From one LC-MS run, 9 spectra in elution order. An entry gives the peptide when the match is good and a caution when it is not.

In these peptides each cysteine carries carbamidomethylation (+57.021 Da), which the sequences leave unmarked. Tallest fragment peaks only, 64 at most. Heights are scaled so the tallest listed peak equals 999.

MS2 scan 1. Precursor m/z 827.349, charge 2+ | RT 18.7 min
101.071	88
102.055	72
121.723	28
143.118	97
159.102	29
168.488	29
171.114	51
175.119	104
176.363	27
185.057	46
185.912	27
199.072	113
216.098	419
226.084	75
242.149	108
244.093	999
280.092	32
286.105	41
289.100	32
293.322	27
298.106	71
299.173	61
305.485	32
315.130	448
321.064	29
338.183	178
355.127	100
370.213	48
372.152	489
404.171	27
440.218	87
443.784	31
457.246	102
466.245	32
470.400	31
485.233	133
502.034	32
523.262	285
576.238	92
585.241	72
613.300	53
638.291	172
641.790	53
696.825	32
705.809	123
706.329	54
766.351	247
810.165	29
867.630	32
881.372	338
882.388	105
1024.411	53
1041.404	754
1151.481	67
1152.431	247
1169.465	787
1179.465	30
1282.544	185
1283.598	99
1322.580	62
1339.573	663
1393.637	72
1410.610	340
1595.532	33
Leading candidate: NEAGLQCDQN(deam)GQYR
Confidence: 0.99
Also possible: none
Labelled peaks: immonium Q 101.071, immonium E 102.055, int GL-CO 143.118, int GL 171.114, y1 175.119, a2 216.098, b2-H2O 226.084, int LQ 242.149, b2 244.093, int QC 289.100, b3-NH3 298.106, int GLQ 299.173, b3 315.130, y2 338.183, b4-NH3 355.127, b4 372.152, y3 466.245, b5 485.233, y4 523.262, y9-H2O^2 576.238, y9^2 585.241, b6 613.300, y5 638.291, y12^2 705.809, y6 766.351, y7 881.372, y8 1041.404, y9-NH3 1152.431, y9 1169.465, y10 1282.544, y11 1339.573, y12 1410.610

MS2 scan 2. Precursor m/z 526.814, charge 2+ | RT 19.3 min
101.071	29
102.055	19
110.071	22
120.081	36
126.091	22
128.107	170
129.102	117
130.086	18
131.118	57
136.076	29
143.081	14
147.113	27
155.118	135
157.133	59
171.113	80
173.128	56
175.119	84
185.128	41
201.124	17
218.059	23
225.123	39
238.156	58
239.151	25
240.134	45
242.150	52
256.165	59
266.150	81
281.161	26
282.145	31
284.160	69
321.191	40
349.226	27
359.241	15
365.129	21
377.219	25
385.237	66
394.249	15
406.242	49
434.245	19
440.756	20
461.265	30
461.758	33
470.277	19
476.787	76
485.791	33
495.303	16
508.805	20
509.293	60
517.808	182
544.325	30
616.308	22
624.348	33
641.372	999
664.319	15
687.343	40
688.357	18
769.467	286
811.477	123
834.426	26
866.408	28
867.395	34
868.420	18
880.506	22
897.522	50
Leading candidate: (ac)-LQKPNAAIR
Confidence: 0.99
Also possible: none
Labelled peaks: immonium Q 101.071, a1 128.107, int AA 143.081, int AI-CO 157.133, y1 175.119, int AI 185.128, a2 256.165, b2-H2O 266.150, b2 284.160, y6^2 321.191, y3 359.241, y7^2 385.237, b3-H2O 394.249, y8-NH3^2 440.756, precursor-H2O^2 517.808, y5 544.325, y6-NH3 624.348, y6 641.372, y7 769.467, y8-NH3 880.506, y8 897.522

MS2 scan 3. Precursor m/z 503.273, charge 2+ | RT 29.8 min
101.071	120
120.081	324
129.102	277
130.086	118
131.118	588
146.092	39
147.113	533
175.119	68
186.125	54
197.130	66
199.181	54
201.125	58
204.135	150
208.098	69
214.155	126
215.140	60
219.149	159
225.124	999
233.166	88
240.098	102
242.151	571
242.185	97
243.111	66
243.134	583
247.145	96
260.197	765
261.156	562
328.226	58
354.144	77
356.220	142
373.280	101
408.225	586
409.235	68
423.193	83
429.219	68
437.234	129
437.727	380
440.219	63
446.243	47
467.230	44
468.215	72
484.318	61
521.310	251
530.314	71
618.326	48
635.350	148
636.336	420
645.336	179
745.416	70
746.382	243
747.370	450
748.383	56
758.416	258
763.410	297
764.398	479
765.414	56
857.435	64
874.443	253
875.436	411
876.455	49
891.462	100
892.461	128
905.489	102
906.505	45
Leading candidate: LQQN(deam)LFGGK
Confidence: 0.50
Also possible: LQQ(deam)NLFGGK 0.45
The peaks do not settle the modification site.
Labelled peaks, taking the likeliest candidate: immonium Q 101.071, immonium F 120.081, y1-H2O 129.102, y1-NH3 130.086, y1 147.113, y2-H2O 186.125, y2 204.135, a2 214.155, b2-NH3 225.124, b2 242.151, y3 261.156, y4 408.225, b4-H2O 467.230, b4-NH3 468.215, y5 521.310, y6 636.336, y7-NH3 747.370, y7 764.398, y8-NH3 875.436, y8 892.461

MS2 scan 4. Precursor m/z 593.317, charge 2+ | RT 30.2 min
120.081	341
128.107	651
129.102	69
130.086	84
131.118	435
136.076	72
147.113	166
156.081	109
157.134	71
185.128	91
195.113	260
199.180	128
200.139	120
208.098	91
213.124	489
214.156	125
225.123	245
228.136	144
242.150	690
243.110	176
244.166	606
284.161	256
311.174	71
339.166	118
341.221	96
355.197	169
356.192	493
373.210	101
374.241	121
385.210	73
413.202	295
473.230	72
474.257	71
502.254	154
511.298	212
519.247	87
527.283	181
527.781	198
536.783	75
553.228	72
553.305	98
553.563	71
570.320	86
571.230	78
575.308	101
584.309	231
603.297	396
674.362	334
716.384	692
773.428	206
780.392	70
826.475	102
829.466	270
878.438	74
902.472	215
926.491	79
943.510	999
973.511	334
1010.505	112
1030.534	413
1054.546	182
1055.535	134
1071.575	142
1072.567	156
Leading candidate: IQNILTEEPK picked at isotope +1
Confidence: 0.90
Also possible: none
Labelled peaks: y1-H2O 129.102, y1-NH3 130.086, y1 147.113, int NI-CO 200.139, a2 214.156, b2-NH3 225.123, int NI 228.136, b2 242.150, int QN 243.110, y2 244.166, b3-NH3 339.166, int NIL 341.221, y3-H2O 355.197, b3 356.192, y3 373.210, y4 502.254, y9-H2O^2 527.283, y9-NH3^2 527.781, precursor-NH3^2 584.309, y5 603.297, y6 716.384, y7 829.466, y8-NH3 926.491, y8 943.510, y9-NH3 1054.546, y9 1071.575

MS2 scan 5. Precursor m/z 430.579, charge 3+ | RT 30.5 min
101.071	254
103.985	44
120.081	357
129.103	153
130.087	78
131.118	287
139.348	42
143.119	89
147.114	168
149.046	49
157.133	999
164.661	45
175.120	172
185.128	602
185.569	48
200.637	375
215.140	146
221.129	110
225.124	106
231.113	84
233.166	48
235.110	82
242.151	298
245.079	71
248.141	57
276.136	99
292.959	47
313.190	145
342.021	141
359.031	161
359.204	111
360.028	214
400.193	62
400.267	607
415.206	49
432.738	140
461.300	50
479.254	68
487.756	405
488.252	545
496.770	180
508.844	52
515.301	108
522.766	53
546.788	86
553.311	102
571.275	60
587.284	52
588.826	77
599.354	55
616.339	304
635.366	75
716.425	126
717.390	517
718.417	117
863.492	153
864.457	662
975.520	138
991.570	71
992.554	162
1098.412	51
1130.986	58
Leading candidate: LALQFTTN(deam)PKR
Confidence: 0.99
Also possible: none
Labelled peaks: immonium Q 101.071, immonium F 120.081, a2 157.133, y1 175.120, b2 185.128, y3^2 200.637, int LQ 242.151, int QF-CO 248.141, int QF 276.136, int ALQ 313.190, y6^2 359.204, y3 400.267, y7^2 432.738, y8-H2O^2 487.756, y8-NH3^2 488.252, y8^2 496.770, y4 515.301, y9^2 553.311, y10^2 588.826, y5 616.339, y6 717.390, y7 864.457

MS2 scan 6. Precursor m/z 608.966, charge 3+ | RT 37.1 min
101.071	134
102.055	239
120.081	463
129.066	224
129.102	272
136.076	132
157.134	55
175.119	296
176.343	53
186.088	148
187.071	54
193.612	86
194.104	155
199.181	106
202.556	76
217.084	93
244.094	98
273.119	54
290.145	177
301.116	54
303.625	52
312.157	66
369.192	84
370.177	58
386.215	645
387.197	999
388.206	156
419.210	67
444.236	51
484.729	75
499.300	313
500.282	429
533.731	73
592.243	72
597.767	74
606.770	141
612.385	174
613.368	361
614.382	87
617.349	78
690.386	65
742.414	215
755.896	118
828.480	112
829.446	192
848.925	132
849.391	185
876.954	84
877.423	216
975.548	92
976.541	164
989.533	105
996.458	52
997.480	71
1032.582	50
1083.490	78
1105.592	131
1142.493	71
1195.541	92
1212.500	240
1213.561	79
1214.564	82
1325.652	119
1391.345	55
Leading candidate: AGGENYKEFSELLPN(deam)R
Confidence: 0.99
Also possible: none
Labelled peaks: a2 101.071, immonium E 102.055, immonium F 120.081, b2 129.066, immonium Y 136.076, y1 175.119, b3 186.088, int GE 187.071, y3^2 194.104, int SE 217.084, int EN 244.094, y2-NH3 273.119, y2 290.145, int GEN 301.116, y3-H2O 369.192, y3-NH3 370.177, y3 387.197, y4 500.282, b10-NH3^2 533.731, b6 592.243, b11-H2O^2 597.767, b11^2 606.770, y5 613.368, y6 742.414, y12^2 755.896, y7 829.446, y14^2 848.925, b8 849.391, y15^2 877.423, b9 996.458, b10 1083.490, b11 1212.500

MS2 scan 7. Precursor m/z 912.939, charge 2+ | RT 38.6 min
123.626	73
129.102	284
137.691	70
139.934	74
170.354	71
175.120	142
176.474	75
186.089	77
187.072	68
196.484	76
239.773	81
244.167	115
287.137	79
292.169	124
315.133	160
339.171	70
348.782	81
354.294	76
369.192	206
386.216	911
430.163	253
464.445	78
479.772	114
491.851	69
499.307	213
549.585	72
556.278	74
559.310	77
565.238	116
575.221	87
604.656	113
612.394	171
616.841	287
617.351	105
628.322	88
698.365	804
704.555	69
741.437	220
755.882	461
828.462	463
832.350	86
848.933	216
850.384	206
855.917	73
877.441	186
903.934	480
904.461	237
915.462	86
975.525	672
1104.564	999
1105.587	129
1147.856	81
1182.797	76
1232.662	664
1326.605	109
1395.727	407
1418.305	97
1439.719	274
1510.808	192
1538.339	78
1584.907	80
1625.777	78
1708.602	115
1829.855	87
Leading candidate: AGGEN(deam)YKEFSELLPNR
Confidence: 0.99
Also possible: none
Labelled peaks: y1 175.120, b3 186.089, int GE 187.072, a4 287.137, int YK 292.169, b4 315.133, y3-NH3 369.192, y3 386.216, b5 430.163, y4 499.307, b6-H2O 575.221, y5 612.394, y10^2 616.841, y11^2 698.365, y6 741.437, y12^2 755.882, y7 828.462, b8-H2O 832.350, y14^2 848.933, y15^2 877.441, precursor-H2O^2 903.934, y8 975.525, y9 1104.564, y10 1232.662, b12 1326.605, y11 1395.727

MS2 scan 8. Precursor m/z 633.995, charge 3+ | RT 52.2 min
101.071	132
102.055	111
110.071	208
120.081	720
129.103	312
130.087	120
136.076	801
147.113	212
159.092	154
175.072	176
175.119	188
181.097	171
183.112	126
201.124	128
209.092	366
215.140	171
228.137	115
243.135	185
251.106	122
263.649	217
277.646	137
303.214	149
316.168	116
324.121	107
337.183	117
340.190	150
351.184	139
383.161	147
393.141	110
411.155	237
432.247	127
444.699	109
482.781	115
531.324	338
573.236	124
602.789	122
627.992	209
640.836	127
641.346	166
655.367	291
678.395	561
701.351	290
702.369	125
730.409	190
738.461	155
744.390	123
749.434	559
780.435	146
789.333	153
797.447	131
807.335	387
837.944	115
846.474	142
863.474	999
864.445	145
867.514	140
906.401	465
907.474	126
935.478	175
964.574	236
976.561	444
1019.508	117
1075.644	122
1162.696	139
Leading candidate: QPDSYFSVLNAFIDRK
Confidence: 0.99
Also possible: none
Labelled peaks: a1 101.071, immonium F 120.081, y1-H2O 129.103, y1-NH3 130.087, immonium Y 136.076, y1 147.113, b2-NH3 209.092, int LN 228.137, int SY 251.106, y2 303.214, b3-NH3 324.121, b4-NH3 411.155, y7^2 432.247, y4 531.324, b5-H2O 573.236, precursor-H2O^3 627.992, y11^2 655.367, y5 678.395, y6 749.434, b7-H2O 807.335, y7 863.474, b8-H2O 906.401, y8 976.561, y9 1075.644

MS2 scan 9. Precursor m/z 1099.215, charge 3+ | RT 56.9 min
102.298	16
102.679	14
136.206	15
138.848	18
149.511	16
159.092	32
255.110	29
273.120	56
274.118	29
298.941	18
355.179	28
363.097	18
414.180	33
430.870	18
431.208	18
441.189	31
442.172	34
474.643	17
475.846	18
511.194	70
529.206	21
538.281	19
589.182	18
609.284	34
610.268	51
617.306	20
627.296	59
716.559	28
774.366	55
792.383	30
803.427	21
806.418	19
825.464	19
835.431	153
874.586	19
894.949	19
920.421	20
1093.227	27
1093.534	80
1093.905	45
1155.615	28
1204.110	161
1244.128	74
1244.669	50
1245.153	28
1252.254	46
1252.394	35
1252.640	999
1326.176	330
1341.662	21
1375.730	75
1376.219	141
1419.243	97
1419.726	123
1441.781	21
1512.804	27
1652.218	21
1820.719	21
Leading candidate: QGSWSVFPPGPLICSLESGRWESQLPQPR
Confidence: 0.90
Also possible: none
Labelled peaks: immonium W 159.092, b3-H2O 255.110, b3 273.120, int SW 274.118, b4-H2O 441.189, b4-NH3 442.172, b5-NH3 529.206, b6-H2O 627.296, b7-H2O 774.366, b7 792.383, y7 825.464, precursor-H2O^3 1093.227, precursor-NH3^3 1093.534, y21^2 1204.110, y22-NH3^2 1244.128, y22^2 1252.640, y23^2 1326.176, y24^2 1375.730, y25^2 1419.243

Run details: Source species: Homo sapiens. The digesting enzyme was trypsin. The technique used to fragment the peptides was HCD.